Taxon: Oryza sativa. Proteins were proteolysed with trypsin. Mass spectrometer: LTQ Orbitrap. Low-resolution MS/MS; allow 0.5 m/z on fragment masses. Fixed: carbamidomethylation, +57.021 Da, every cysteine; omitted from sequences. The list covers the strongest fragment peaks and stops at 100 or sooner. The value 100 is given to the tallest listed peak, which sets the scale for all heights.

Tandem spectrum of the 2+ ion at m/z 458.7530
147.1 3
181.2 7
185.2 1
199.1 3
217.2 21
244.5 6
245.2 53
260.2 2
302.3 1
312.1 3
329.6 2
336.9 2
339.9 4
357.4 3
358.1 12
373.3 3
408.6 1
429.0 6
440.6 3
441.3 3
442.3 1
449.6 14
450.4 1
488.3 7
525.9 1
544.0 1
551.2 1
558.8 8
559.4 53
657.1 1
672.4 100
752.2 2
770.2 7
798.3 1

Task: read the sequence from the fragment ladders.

The precursor, m/z 458.7530 with charge state 2+, has neutral mass 915.491 Da.

The y ions, taken from the C-terminus, build up from water plus a proton (19.018):
y1 147.1: +128.1 = K/Q
y2 260.2: +113.1 = L/I
y3 373.3: +113.1 = L/I
y4 488.3: +115.0 = D
y5 559.4: +71.1 = A
y6 672.4: +113.0 = L/I
From the last y ion to the whole peptide (MH+): 244.1 = a gap that may be D + E, or F + P, or L/I + M, or M(+15.99) + P (this step gives no order)

From a start of one proton (1.007), the b ions read from the N-terminal end:
b2 245.2: +244.2 = a gap that may be D + E, or F + P, or L/I + M, or M(+15.99) + P (this step gives no order)
b3 358.1: +112.9 = L/I
b4 429.0: +70.9 = A
b? 770.2: +341.2 = a gap, left open
Step from the last b ion to MH+ less water: 128.3 = K/Q

Reading, N- to C-terminus: [244.2 Da]LADLL(K/Q) (unresolved stretches are given as masses). L is written for L/I.

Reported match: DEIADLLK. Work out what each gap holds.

- DE: calculated 244.070, observed 244.2
Its calculated mass is 915.491 Da, and the precursor gives 915.491.

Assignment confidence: 0.99
Fragment ions:
147.1	y1+
217.2	a2+
245.2	b2+
260.2	y2+
358.1	b3+
373.3	y3+
429.0	b4+
449.6	precursor-H2O++
488.3	y4+
559.4	y5+
672.4	y6+
752.2	b7-H2O+
770.2	b7+